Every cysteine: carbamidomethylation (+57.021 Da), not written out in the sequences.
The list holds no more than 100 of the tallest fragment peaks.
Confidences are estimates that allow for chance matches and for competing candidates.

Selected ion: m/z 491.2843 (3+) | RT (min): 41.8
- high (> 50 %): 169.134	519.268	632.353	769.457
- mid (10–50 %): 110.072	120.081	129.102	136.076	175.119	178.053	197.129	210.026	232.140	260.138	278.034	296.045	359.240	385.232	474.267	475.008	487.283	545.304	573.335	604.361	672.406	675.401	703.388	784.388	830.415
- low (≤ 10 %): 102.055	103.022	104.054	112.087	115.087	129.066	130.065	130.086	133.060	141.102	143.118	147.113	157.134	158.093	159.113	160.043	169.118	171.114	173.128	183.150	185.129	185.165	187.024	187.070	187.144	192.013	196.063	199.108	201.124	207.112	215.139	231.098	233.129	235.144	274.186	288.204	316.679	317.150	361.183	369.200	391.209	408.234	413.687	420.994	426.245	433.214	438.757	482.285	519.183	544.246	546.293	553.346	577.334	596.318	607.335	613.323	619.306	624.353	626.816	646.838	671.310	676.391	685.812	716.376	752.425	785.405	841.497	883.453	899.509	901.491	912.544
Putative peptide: RYAQLAPVVDLAR (99%)
Modifications: none; Chemical formula: C66H110N20O18; Theoretical neutral mass: 1470.8307 Da; Precursor mass error: +0.3 ppm; Intensity explained: 51%; Protein match: Peptide chain release factor 1 (prfA, Q0RDA0); Position in protein: 43-55; Taxon: Frankia alni; Observed mass: 1470.831 Da
Annotation: 769.457 -> y_7, 519.268 -> b_4, 632.353 -> b_5, 169.134 -> int. PV-CO, 573.335 -> y_5, 175.119 -> y_1, 703.388 -> b_6, 197.129 -> int. PV, 136.076 -> imm Y, 474.267 -> y_4, 359.240 -> y_3, 385.232 -> y_7^2+, 672.406 -> y_6, 260.138 -> b_4^2+, 157.134 -> int. LA-CO, 391.209 -> b_3, 158.093 -> y_1-NH3, 185.129 -> int. LA, 112.087 -> imm R-NH3, 752.425 -> y_7-NH3, 899.509 -> b_8, 316.679 -> b_5^2+

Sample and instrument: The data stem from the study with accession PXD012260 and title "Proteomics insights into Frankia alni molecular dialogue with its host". Sample: Frankia alni ACN14a. Recorded for this sample: strain: ACN14a. Proteins were proteolysed with trypsin. Instrument: Q Exactive.